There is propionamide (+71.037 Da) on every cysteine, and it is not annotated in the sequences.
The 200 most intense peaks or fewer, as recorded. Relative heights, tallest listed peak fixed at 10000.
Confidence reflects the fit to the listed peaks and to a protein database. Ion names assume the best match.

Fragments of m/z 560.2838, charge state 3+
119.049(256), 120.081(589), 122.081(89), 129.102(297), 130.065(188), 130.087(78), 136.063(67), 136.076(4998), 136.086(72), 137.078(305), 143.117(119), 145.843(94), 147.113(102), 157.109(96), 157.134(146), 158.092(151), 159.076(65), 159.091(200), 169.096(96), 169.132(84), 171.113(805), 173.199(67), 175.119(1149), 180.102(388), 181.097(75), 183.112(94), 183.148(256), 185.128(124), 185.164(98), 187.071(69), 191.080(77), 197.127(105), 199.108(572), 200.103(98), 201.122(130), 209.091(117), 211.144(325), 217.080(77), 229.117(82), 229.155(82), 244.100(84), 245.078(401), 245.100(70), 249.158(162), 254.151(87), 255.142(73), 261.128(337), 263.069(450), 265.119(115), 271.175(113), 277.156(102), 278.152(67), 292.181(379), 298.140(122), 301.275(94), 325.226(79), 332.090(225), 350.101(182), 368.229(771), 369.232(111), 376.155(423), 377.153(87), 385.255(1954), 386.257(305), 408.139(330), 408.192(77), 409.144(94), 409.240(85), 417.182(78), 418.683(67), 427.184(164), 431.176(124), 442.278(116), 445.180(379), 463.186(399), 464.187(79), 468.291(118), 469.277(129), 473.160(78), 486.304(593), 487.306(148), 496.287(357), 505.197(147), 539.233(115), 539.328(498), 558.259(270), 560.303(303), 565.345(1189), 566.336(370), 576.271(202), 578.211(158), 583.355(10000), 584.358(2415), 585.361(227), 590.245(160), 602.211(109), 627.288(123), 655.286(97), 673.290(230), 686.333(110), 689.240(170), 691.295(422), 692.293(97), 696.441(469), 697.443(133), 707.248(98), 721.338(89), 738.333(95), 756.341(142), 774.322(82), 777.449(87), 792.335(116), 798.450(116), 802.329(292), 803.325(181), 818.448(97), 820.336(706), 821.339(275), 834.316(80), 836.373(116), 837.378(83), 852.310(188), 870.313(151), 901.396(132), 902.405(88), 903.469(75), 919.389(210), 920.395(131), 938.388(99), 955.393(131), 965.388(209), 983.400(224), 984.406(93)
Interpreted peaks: 175.119 y_1 | 385.255 y_3 | 486.304 y_4 | 583.355 y_5 | 292.181 y_5++ | 696.441 y_6 | 261.128 b_2 | 376.155 b_3 | 463.186 b_4 | 576.271 b_5 | 691.295 b_6 | 820.336 b_7 | 983.400 b_8 | 157.109 y_1-H2O | 158.092 y_1-NH3 | 271.175 y_2-NH3 | 368.229 y_3-NH3 | 468.291 y_4-H2O | 469.277 y_4-NH3 | 565.345 y_5-H2O | 566.336 y_5-NH3 | 197.127 b_2-CH4SO | 445.180 b_4-H2O | 558.259 b_5-H2O | 673.290 b_6-H2O | 756.341 b_7-CH4SO | 802.329 b_7-H2O | 965.388 b_8-H2O | 171.113 int(PT-CO) | 181.097 int(PT-H2O) | 183.112 int(SI-H2O) | 183.148 int(IP-CO) | 199.108 int(PT) | 201.122 int(SI) | 211.144 int(IP) | 217.080 int(DE-CO) | 229.117 int(ID) | 245.078 int(DE) | 249.158 int(YI-CO) | 263.069 int(M[Oxidation]D) | 277.156 int(YI) | 332.090 int(M[Oxidation]DS-H2O) | 350.101 int(M[Oxidation]DS) | 408.139 int(DEY) | 431.176 int(DSID) | 136.076 Imm-Y | 137.078 Imm-Y isotope | 369.232 y_3-NH3 isotope | 386.257 y_3 isotope | 409.144 int(DEY) isotope | 464.187 b_4 isotope | 487.306 y_4 isotope | 584.358 y_5 isotope | 585.361 y_5 2nd isotope | 692.293 b_6 isotope | 697.443 y_6 isotope | 803.325 b_7-H2O isotope | 821.339 b_7 isotope | 984.406 b_8 isotope
Top hit: LM[Oxidation]DSIDEYIPTPIR
How sure: 99%
Mods: oxidation on M2
Molecular formula: C74H119N17O25S
Calculated mass: 1677.8284 Da
Share of listed intensity explained: 78%
Source protein: Elongation factor Tu, chloroplastic (tufA, R9ZS77)

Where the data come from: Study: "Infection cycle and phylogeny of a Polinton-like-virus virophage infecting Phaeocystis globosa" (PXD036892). The sample: method: Q Exactive HF. Proteins were digested with trypsin. Fragmentation = HCD.